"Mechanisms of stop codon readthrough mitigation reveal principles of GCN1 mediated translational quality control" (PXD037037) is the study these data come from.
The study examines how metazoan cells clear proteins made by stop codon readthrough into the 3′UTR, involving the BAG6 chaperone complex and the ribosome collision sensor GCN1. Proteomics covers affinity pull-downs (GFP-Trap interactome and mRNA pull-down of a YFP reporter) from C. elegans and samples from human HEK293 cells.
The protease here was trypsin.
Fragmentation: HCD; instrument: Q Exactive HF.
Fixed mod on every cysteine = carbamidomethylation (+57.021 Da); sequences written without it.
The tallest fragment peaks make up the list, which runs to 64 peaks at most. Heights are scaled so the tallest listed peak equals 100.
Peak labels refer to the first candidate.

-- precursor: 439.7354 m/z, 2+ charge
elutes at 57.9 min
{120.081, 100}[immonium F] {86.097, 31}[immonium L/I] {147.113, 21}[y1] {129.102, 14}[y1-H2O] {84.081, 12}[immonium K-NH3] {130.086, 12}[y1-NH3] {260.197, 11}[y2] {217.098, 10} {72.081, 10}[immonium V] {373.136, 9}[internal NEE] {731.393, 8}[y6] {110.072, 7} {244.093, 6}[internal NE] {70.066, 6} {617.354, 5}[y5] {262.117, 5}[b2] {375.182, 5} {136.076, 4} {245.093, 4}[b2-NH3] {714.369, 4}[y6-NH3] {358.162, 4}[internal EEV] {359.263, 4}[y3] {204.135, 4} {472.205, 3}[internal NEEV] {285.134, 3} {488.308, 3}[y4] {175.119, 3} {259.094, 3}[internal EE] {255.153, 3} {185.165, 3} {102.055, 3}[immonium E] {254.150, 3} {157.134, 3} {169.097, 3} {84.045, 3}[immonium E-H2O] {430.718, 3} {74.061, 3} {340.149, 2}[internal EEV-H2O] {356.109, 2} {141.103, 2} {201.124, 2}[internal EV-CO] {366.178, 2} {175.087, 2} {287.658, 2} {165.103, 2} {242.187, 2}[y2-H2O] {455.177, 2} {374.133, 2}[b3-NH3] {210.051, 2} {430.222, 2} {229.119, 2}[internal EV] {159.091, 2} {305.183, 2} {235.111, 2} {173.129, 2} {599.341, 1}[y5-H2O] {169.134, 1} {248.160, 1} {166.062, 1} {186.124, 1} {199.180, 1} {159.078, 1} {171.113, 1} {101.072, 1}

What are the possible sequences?
FNEEVLK [98%]

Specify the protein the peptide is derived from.
Protein containing ALS2cr12 (ALS2CR12) signature (ddn-1, Q95Q93, Caenorhabditis elegans), residues 154 to 160; number of other genes with the same peptide: 1.

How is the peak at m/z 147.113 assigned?
The m/z 147.113 peak is y1, meaning the last residue (K), charge 1+.